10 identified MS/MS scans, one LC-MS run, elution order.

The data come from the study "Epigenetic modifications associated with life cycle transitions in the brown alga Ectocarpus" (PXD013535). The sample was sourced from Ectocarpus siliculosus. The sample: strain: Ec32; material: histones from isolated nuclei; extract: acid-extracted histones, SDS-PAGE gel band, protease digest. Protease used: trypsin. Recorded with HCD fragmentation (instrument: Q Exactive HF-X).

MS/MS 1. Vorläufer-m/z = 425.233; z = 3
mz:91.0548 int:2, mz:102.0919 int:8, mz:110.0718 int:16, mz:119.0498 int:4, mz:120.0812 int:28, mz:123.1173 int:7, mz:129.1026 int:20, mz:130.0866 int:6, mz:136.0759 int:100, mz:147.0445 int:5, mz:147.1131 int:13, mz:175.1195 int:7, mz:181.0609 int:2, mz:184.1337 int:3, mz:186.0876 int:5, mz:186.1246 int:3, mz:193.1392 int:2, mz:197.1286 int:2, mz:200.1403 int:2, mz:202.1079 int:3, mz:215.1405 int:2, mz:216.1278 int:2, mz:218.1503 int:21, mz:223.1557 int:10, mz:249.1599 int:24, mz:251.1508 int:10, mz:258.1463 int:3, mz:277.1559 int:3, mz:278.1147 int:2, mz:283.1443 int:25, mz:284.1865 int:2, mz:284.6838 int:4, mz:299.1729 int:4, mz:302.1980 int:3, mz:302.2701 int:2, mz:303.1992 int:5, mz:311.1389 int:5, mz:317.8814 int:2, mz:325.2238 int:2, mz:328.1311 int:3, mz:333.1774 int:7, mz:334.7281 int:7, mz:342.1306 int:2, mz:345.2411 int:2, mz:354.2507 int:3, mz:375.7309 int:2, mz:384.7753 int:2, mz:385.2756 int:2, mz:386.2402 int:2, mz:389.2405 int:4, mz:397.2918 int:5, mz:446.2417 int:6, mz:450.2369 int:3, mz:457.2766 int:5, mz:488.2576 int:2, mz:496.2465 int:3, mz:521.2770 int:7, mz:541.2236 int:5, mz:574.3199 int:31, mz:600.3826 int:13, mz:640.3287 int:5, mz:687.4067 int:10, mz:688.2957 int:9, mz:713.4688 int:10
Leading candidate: LGKPDEIAGM(+15.99)VK (good)
Peak identities: y1-H2O (129.1026), y1-NH3 (130.0866), y1 (147.1131), y4-CH4SO (386.2402), y4 (450.2369), y5-CH4SO (457.2766), y5 (521.2770), b6 (640.3287)

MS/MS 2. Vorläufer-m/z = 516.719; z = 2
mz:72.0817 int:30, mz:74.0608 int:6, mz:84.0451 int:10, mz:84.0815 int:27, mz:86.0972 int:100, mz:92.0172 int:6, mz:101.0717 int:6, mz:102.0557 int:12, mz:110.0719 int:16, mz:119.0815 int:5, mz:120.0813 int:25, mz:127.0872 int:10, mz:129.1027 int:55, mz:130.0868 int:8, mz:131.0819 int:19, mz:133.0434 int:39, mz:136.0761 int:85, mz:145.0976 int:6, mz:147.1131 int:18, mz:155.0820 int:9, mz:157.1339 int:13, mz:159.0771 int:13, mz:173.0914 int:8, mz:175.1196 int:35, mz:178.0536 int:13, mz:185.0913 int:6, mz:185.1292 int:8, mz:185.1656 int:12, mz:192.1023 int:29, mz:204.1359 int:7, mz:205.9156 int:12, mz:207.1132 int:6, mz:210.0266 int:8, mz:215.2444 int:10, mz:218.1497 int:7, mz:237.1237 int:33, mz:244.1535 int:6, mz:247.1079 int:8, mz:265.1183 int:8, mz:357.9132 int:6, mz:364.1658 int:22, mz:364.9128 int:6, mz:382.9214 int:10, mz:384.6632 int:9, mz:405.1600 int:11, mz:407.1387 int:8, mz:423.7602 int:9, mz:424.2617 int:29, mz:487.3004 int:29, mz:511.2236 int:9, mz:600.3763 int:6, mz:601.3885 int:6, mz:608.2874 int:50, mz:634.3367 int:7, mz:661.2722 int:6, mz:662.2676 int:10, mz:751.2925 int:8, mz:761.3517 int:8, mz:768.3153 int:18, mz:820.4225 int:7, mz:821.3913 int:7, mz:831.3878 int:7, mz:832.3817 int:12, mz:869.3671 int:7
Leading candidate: YTC(+57.02)PFC(+57.02)GK (firm)
Peak identities: T immonium (74.0608), K-NH3 immonium (84.0815), F immonium (120.0813), y1-H2O (129.1027), y1-NH3 (130.0868), C(cam) immonium (133.0434), Y immonium (136.0761), y1 (147.1131), y2 (204.1359), a2 (237.1237), b2-H2O (247.1079), b2 (265.1183), y3 (364.1658), y6²⁺ (384.6632), internal C(+57.02)PF (405.1600), b3-H2O (407.1387), y5 (608.2874), y6-NH3 (751.2925), y6 (768.3153), y7 (869.3671)

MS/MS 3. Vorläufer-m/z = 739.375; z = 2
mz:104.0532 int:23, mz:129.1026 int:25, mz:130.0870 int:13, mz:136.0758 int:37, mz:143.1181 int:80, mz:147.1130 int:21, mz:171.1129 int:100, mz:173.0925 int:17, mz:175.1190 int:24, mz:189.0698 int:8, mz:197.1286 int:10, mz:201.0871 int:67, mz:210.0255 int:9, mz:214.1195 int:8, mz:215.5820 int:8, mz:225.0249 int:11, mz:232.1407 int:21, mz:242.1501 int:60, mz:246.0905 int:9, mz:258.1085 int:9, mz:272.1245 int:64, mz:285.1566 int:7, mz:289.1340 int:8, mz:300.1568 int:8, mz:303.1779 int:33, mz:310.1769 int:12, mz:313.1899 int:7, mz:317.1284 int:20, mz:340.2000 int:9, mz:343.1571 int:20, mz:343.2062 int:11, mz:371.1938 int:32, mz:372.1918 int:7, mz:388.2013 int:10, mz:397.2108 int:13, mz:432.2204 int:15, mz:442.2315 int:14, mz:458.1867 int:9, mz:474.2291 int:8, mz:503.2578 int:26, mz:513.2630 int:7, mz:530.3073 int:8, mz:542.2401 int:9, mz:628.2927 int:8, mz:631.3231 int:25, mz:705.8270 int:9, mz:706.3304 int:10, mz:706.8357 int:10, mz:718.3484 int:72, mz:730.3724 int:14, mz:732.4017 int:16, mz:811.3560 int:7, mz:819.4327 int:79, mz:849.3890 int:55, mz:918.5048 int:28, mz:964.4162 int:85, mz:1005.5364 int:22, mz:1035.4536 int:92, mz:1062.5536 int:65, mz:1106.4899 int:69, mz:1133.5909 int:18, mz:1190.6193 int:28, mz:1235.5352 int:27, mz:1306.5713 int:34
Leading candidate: VGMGAGSVSTTQQVR (firm)
Peak identities: M immonium (104.0532), a2 (129.1026), y1 (175.1190), internal GMG (246.0905), internal GMGA (317.1284), y4 (530.3073), b7-H2O (542.2401), p-H2O²⁺ (730.3724), y6 (732.4017), y7 (819.4327), y8 (918.5048), y9 (1005.5364), y10 (1062.5536), y11 (1133.5909), y12 (1190.6193)

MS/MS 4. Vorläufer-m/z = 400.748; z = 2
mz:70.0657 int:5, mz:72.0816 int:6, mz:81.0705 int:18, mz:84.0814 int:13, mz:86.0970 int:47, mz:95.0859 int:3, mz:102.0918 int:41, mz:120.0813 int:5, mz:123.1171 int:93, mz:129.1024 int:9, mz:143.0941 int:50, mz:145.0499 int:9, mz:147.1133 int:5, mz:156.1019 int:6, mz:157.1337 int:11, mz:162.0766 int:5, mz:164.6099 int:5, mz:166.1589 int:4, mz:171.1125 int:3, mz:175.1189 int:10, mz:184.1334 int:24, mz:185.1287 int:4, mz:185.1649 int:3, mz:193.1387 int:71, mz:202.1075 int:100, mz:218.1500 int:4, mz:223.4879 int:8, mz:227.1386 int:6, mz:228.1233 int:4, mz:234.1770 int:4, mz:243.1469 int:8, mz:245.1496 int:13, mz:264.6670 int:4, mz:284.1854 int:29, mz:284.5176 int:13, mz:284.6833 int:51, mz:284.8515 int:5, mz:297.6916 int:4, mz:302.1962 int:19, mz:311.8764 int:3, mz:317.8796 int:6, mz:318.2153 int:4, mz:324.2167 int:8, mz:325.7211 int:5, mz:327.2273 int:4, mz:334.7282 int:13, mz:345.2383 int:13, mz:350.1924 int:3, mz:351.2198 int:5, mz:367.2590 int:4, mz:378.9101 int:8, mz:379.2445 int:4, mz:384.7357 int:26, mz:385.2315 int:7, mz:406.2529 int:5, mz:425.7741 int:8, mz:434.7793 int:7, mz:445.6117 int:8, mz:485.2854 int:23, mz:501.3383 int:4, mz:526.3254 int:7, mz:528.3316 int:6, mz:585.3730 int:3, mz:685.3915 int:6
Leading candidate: LADLGLAK (good)
Peak identities: K-NH3 immonium (84.0814), L/I immonium (86.0970), y1-H2O (129.1024), y1 (147.1133), a2 (157.1337), b2 (185.1287), y2 (218.1500), y5 (501.3383)

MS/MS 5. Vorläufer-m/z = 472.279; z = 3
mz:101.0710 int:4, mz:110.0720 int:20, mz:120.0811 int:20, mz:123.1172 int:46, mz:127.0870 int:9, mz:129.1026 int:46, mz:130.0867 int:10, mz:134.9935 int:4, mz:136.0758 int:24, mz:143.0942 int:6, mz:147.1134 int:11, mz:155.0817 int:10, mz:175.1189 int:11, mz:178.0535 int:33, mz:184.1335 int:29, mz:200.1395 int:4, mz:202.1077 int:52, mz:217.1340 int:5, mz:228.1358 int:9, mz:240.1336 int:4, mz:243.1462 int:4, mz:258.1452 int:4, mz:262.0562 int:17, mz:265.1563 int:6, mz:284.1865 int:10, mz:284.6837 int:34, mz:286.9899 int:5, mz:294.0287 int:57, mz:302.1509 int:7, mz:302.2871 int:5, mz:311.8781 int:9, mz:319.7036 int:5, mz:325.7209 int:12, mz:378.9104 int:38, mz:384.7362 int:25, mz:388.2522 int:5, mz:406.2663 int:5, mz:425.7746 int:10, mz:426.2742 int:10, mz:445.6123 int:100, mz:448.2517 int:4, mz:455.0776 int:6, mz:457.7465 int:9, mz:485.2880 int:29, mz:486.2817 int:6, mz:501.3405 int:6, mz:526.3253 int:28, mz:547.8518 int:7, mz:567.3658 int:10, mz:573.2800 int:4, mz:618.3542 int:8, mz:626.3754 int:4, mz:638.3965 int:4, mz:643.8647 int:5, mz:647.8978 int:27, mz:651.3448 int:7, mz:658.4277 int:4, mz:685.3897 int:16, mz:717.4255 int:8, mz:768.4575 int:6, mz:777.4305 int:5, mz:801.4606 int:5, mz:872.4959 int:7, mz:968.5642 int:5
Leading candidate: KGPFIAYHLLQK (firm)
Peak identities: Q immonium (101.0710), H immonium (110.0720), F immonium (120.0811), y1-H2O (129.1026), y1-NH3 (130.0867), Y immonium (136.0758), y1 (147.1134), y2-NH3 (258.1452), y5²⁺ (319.7036), y3 (388.2522), b8²⁺ (457.7465), y4 (501.3405), y5 (638.3965), y11²⁺ (643.8647), b7 (777.4305), y6 (801.4606), y7 (872.4959), y8-NH3 (968.5642)

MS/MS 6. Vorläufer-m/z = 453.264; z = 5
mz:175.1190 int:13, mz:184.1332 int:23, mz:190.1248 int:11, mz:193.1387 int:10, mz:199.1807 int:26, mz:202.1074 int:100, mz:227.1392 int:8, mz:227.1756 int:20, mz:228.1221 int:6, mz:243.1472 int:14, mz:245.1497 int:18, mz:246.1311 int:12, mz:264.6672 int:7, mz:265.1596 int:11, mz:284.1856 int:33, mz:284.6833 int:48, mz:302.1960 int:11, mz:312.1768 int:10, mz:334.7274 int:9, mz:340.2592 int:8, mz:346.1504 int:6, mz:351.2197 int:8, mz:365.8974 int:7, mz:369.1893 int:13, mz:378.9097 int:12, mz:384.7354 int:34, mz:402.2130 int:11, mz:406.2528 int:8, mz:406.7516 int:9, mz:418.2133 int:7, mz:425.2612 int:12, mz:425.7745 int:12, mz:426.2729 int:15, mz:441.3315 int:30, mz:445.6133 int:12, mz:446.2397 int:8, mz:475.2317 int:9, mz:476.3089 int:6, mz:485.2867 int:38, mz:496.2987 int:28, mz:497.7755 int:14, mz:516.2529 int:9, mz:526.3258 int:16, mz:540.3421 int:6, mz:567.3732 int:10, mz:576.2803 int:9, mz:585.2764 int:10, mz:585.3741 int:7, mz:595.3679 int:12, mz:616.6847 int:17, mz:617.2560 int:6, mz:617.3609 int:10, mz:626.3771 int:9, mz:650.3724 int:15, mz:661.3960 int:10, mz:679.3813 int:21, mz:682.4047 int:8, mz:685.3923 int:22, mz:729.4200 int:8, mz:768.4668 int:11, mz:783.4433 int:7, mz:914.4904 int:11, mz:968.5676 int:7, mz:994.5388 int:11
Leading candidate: ILSTLDREVLKPNTSVALHR (firm)
Peak identities: y1 (175.1190), a2 (199.1807), b2 (227.1756), y2 (312.1768), y3 (425.2612), y4 (496.2987), y9²⁺ (497.7755), y5 (595.3679), y16³⁺ (616.6847), b11-NH3²⁺ (626.3771), y17³⁺ (650.3724), y18³⁺ (679.3813), y6 (682.4047), y7 (783.4433), y9 (994.5388)

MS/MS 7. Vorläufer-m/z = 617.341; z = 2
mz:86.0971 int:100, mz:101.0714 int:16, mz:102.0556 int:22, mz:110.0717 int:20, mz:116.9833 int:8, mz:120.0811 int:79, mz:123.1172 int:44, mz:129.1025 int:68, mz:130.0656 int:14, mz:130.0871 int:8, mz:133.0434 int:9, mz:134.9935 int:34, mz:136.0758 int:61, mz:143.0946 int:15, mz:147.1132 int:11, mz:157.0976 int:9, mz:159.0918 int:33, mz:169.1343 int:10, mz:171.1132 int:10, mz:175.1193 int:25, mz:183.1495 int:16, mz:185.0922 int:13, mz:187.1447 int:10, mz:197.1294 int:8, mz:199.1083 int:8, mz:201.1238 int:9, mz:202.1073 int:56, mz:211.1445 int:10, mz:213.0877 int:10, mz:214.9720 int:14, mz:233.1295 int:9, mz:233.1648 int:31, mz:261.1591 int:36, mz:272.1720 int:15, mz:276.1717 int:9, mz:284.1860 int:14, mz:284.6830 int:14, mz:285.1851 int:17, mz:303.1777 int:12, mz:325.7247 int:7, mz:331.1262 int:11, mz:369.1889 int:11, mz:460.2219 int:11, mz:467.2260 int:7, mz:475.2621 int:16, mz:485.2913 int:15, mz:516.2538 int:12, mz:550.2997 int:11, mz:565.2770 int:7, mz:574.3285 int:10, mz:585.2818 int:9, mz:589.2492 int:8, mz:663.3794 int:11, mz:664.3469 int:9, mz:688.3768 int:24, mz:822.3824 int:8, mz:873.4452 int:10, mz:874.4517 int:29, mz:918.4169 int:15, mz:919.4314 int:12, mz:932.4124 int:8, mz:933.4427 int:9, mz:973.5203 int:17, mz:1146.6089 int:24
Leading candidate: LFVWNVASAAR (firm)
Peak identities: L/I immonium (86.0971), F immonium (120.0811), W immonium (159.0918), y1 (175.1193), a2 (233.1648), b2 (261.1591), y5 (475.2621), y6 (574.3285), y7 (688.3768), y8 (874.4517), y9 (973.5203)

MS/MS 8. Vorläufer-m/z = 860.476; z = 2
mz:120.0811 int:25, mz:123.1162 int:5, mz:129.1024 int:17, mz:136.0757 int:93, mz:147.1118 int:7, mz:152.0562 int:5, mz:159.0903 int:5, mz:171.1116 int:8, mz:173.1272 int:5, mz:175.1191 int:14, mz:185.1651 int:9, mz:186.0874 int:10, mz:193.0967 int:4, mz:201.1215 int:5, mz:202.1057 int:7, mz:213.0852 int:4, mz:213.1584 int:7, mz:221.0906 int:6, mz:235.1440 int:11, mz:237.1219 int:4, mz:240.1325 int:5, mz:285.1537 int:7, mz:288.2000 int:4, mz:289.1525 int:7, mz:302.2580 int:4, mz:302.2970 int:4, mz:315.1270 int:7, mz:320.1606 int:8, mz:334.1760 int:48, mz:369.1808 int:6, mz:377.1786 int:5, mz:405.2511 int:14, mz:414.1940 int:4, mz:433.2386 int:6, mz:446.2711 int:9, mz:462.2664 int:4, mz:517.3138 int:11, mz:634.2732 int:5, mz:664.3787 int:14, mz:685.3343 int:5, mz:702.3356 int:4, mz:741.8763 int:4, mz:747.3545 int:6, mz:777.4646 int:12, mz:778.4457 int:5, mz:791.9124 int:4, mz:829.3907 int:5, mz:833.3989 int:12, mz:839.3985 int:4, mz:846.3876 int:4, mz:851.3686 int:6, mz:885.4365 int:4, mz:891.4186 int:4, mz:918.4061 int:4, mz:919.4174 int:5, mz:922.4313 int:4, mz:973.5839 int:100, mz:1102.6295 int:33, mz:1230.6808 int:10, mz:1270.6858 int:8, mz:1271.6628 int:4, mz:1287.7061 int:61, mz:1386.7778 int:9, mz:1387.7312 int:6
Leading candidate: IGYVGQEPVLFAGTIR (firm)
Peak identities: F immonium (120.0811), Y immonium (136.0757), b2 (171.1116), y1 (175.1191), internal VL-CO (185.1651), internal GQ (186.0874), internal GY-CO (193.0967), internal VL (213.1584), internal GY (221.0906), internal VGQ (285.1537), y2 (288.2000), internal GYV (320.1606), b3 (334.1760), a4 (405.2511), b4 (433.2386), y4 (446.2711), y5 (517.3138), y6 (664.3787), b7 (747.3545), y7 (777.4646), y9 (973.5839), y10 (1102.6295), y11 (1230.6808), y12-NH3 (1270.6858), y12 (1287.7061), y13 (1386.7778)

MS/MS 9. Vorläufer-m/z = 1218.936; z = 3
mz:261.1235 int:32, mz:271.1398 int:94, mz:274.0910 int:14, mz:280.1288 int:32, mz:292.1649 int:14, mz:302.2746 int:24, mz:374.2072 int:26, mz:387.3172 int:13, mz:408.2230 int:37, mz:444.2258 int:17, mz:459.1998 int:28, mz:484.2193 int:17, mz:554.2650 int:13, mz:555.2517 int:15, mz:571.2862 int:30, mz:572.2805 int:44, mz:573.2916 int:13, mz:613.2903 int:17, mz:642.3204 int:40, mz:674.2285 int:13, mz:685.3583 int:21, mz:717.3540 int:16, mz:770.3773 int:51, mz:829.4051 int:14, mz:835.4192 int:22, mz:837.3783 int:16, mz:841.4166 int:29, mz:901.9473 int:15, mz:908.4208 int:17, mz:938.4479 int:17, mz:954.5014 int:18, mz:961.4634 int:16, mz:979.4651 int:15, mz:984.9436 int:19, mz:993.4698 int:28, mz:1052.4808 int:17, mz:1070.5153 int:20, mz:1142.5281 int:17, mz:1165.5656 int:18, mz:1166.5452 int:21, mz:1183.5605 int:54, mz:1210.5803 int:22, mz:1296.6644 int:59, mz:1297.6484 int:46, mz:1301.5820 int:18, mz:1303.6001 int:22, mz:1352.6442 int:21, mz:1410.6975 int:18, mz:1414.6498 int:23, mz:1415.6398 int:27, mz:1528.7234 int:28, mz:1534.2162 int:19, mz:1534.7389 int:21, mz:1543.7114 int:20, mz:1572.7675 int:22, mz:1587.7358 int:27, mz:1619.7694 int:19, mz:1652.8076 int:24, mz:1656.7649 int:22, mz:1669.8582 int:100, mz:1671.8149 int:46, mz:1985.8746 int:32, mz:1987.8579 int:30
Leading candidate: AAQMGILAM(+15.99)M(+15.99)VHEQLSNQPYIINDLAGAAYKFN (firm)
Peak identities: internal PY (261.1235), b3 (271.1398), y2 (280.1288), internal YK (292.1649), internal PYI (374.2072), y3 (408.2230), b5 (459.1998), b6-H2O (554.2650), b6-NH3 (555.2517), y4 (571.2862), b6 (572.2805), y5 (642.3204), b7 (685.3583), y7 (770.3773), y15²⁺ (835.4192), y8 (841.4166), y9 (954.5014), b18-NH3²⁺ (984.9436), b18²⁺ (993.4698), y11-H2O (1165.5656), y11-NH3 (1166.5452), y11 (1183.5605), y12 (1296.6644), b13 (1415.6398), b29-NH3²⁺ (1534.2162), b14 (1543.7114), y15-NH3 (1652.8076), b15 (1656.7649), y15 (1669.8582)

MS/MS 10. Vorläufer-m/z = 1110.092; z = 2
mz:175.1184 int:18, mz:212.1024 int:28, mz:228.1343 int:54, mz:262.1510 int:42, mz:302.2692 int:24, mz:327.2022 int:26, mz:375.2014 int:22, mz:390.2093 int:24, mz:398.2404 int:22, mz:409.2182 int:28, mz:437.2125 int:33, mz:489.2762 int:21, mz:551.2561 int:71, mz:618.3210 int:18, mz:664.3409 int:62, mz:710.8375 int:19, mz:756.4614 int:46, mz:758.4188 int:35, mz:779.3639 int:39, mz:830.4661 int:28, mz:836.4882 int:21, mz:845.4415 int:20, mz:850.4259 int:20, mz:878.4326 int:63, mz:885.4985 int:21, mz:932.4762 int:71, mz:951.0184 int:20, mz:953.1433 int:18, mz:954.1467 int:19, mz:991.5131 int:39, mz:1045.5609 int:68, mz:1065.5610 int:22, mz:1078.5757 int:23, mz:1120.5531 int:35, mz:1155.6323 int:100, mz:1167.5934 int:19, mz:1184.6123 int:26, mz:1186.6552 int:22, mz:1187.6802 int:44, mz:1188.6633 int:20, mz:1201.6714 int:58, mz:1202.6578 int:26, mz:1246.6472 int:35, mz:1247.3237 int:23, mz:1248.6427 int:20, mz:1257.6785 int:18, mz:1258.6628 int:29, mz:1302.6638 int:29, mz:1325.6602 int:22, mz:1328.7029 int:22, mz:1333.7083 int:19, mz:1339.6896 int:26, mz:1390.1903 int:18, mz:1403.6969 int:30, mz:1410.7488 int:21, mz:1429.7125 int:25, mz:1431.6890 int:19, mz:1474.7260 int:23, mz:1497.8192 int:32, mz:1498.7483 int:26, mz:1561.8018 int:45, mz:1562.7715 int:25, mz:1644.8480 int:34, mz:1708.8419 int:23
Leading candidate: VQVALFSATM(+15.99)PLDVLEVTNR (firm)
Peak identities: y1 (175.1184), b2 (228.1343), b3 (327.2022), y3 (390.2093), b4 (398.2404), y4 (489.2762), y5 (618.3210), y7 (830.4661), y10 (1155.6323), y11 (1302.6638), y12 (1403.6969), y13-CH4SO (1410.7488), y14 (1561.8018), y15-CH4SO (1644.8480), y15 (1708.8419)